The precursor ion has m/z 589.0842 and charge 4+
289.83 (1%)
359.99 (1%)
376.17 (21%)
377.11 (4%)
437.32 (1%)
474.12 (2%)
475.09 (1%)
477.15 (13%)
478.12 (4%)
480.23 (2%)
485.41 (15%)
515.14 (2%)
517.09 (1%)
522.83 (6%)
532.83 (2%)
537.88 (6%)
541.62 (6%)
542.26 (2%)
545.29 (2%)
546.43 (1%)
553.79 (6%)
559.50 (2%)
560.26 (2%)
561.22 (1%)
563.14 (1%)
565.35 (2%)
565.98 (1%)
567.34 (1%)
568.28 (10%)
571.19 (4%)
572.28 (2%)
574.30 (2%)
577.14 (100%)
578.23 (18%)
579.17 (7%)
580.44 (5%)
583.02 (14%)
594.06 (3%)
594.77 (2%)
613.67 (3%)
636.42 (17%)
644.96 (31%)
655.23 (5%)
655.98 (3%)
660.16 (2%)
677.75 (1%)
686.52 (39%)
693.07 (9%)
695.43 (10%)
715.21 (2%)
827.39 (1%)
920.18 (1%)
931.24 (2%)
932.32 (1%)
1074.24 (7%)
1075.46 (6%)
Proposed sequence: [TMT6plex]-SEAALDDLQVLPK[TMT6plex]PQDR
Probability correct: 90%
Mods: a TMT 6/10/11-plex tag on the N-terminus and a TMT 6/10/11-plex tag on K13; Chemical formula: C97[13C]8H175N25[15N]2O33; Calculated mass: 2352.3055 Da; Precursor mass error: +0.9 ppm; Source protein: Capping protein inhibiting regulator of actin like (Cracdl, E9Q3M9); Location: 828-844; Taxon: Mus musculus; Neutral mass: 2352.308 Da
Ion assignments:
- 636.42: b10++
- 485.41: y6++
- 693.07: b11++
- 522.83: b8++
- 515.14: y4

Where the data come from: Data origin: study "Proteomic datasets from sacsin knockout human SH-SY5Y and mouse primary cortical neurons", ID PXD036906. The sample analysed here came from Mus musculus. The digest was prepared with trypsin. Fragmentation was carried out by CID. The fragment scans are low resolution (about ±0.5 m/z).